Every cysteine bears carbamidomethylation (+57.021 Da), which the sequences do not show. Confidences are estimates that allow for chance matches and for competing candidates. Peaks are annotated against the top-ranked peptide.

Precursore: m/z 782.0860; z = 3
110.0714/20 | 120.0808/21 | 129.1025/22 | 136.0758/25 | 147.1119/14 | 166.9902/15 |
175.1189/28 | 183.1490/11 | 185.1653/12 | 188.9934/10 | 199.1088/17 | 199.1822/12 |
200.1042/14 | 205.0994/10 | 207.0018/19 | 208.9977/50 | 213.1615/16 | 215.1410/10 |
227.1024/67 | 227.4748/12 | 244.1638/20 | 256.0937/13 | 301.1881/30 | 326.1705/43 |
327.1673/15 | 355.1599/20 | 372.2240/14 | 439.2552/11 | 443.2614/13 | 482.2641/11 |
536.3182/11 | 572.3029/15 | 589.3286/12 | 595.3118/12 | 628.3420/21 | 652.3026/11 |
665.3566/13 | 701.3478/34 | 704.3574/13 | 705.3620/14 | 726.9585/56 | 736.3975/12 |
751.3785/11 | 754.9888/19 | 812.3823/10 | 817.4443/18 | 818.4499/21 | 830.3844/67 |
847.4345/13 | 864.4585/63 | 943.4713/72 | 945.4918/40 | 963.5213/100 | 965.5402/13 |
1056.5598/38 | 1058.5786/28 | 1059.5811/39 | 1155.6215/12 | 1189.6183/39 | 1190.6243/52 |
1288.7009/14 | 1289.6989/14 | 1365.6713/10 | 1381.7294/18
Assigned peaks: y1 at 147.1119; y2 at 244.1638; y3 at 301.1881; y4 at 372.2240; y5 at 443.2614; y6 at 572.3029; y7 at 701.3478; y8 at 830.3844; y9 at 943.4713; y10 at 1056.5598; y11 at 1155.6215; y13 at 1381.7294; b2 at 213.1615; b5 at 536.3182; b6 at 665.3566; b7 at 736.3975; b8 at 864.4585; b9 at 963.5213; b9^2 at 482.2641; b11 at 1189.6183; b11^2 at 595.3118; b12 at 1288.7009; y1-H2O at 129.1025; y8-H2O at 812.3823; b8-NH3 at 847.4345; a2 at 185.1653; int(PE-CO) at 199.1088; int(AQ) at 200.1042; int(PE) at 227.1024; int(VPE) at 326.1705; int(PEVL) at 439.2552; immonium H at 110.0714; b11+i at 1190.6243; b12+i at 1289.6989
Putative IDs:
- VLSVHEAQVPEVLLEEEAAGPK | almost certain, 99%
Modified residues: none
Monoisotopic mass: 2343.2322 Da
Mass error: +1.7 ppm
Backbone bonds with an ion: 17 of 21
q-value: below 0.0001
Protein match: SH3 domain containing 21 (SH3D21, F1MWB6)
Order not shown by the fragments: V1-L2, S3-H5, P10-E11
Probably co-isolated: EGSVMLQIDVDTVR, 2+, precursor 781.39. Ions: y1 at 175.1189; y5 at 589.3286; y6 at 704.3574; y7 at 817.4443; y8 at 945.4918; y9 at 1058.5786

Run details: Sample species: Bos taurus. Sample details: strain: Holstein; material: rumen epithelium. Digestion enzyme: trypsin. Spectra from Q Exactive HF, fragmentation method HCD.